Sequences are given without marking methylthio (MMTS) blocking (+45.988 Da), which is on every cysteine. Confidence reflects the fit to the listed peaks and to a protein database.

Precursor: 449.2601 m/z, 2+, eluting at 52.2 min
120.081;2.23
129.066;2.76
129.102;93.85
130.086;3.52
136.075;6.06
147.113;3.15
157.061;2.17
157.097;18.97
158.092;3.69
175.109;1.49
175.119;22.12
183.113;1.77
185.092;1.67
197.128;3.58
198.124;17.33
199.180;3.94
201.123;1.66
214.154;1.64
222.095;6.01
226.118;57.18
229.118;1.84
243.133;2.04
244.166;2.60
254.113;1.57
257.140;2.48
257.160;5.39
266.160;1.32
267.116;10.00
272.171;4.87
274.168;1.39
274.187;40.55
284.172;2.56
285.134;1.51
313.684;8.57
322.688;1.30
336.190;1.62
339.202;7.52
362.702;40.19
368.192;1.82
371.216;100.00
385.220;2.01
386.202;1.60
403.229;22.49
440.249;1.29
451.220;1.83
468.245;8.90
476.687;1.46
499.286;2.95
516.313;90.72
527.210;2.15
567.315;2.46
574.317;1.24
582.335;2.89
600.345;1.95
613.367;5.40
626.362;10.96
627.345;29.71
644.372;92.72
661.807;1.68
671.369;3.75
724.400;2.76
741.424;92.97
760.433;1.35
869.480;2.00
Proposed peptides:
1. GVPQIEVR: 0.99
Molecular formula: C39H68N12O12
Calculated mass: 896.5080 Da
Mass error: -2.6 ppm
Matched intensity: 89%
Cleavages seen: 6 of 7
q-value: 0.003
From protein: Uncharacterized protein (AXG93_1409s1230, A0A176WKT2)
Taxon: Marchantia polymorpha
Observed mass: 896.506 Da
Order not fixed by the main ion series: G1-V2
Peak assignments: 175.119 is y1 +R, 274.187 is y2 +V, 403.229 is y3 +E, 516.313 is y4 +I, 644.372 is y5 +Q, 322.688 is y5++, 741.424 is y6 +P, 371.216 is y6++, 157.097 is b2 +GV, 158.092 is y1-NH3, 257.160 is y2-NH3, 385.220 is y3-H2O, 386.202 is y3-NH3, 499.286 is y4-NH3, 626.362 is y5-H2O, 627.345 is y5-NH3, 313.684 is y5-H2O++, 724.400 is y6-NH3, 362.702 is y6-NH3++, 129.102 is a2, 197.128 is int VP, 198.124 is int PQ-CO, 201.123 is int EV-CO, 226.118 is int PQ, 229.118 is int EV, 243.133 is int IE, 339.202 is int PQI, 468.245 is int PQIE, 567.315 is int PQIEV

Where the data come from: The material is from Marchantia polymorpha. The digesting enzyme was trypsin. Measured on Orbitrap Exploris 480 (HCD).